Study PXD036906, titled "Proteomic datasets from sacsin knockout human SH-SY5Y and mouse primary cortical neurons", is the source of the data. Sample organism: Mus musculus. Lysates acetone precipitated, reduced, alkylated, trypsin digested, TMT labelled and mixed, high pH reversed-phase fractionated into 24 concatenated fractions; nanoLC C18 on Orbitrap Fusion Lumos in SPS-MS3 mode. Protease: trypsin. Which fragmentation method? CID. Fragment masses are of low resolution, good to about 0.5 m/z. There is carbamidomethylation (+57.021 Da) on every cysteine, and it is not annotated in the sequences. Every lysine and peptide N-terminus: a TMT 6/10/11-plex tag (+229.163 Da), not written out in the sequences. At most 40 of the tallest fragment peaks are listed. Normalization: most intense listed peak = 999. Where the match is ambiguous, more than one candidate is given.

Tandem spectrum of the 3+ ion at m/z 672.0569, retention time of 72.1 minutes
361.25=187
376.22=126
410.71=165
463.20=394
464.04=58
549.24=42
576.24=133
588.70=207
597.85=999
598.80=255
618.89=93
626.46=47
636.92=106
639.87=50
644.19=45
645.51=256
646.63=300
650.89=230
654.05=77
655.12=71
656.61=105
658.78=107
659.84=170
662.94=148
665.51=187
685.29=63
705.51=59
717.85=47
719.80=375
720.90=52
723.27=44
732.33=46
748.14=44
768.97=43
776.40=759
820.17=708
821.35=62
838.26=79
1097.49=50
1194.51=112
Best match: IHVAAVPQMDFISK
Probability: 99%
Modifications: only the fixed ones
Elemental formula: C87[13C]8H154N20[15N]2O23S
Theoretical neutral mass: 2013.1487 Da
Intensity explained: 67%
Organism: Mus musculus
Observed mass: 2013.149 Da
Annotated peaks: b5^2 at 361.25; y1 at 376.22; b6^2 at 410.71; y2 at 463.20; y2 iso1 at 464.04; y7^2 at 549.24; y3 at 576.24; b9^2 or y8-H2O^2 at 588.70; y8^2 at 597.85; b10^2 at 646.63; b11^2 at 719.80; y4 at 723.27; b12^2 at 776.40; b13^2 at 820.17; y5 at 838.26; y7 at 1097.49; y8 at 1194.51